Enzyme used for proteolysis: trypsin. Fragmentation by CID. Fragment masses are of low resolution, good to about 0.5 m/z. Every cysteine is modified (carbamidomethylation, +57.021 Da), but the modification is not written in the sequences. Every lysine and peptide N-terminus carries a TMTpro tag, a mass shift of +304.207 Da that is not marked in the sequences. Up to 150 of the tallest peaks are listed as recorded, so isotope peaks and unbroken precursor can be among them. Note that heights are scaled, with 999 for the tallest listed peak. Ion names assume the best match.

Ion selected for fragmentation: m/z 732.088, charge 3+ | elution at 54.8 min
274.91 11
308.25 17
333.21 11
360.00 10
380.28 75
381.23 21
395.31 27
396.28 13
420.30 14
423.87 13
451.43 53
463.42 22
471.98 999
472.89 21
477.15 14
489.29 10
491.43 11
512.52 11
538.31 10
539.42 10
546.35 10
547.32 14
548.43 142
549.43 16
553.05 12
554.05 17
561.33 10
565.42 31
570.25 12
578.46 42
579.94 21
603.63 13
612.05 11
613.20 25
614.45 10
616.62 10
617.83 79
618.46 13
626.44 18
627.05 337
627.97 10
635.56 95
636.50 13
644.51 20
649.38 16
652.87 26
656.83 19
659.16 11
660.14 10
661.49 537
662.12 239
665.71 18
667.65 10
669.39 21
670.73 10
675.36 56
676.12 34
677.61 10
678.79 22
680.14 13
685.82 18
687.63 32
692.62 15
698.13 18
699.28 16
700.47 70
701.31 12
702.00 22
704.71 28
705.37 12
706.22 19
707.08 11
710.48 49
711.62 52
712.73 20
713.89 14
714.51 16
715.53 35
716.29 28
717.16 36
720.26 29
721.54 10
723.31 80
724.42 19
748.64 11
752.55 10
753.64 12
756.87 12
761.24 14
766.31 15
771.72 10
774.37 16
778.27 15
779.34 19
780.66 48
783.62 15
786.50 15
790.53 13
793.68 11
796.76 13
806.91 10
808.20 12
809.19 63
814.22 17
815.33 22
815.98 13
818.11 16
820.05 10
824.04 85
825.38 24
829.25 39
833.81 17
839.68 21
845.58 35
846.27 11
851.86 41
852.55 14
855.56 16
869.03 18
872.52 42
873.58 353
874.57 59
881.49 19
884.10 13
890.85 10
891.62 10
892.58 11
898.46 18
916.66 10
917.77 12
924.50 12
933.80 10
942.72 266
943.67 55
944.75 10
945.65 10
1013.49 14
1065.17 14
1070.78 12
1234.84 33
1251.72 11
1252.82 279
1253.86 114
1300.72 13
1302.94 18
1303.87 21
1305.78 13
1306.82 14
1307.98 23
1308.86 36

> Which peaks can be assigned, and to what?
y1 (451.43); a2 (463.42); y6^2+ (471.98); y2 (548.43); y2 isotope (549.43); b3 (578.46); y9^2+ (613.20); b10^2+ (627.05); y3 (635.56); y3 isotope (636.50); y10^2+ (661.49); b13^2+ (780.66); y13^2+ (809.19); b14^2+ (824.04); b6 (873.58); b6 isotope (874.57); y6 (942.72); y6 isotope (943.67); b10 (1252.82); b10 isotope (1253.86); y10-H2O (1303.87)

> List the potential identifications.
GESPPTPPGQPPISPK
Match probability: 0.99

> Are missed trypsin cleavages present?
None were missed.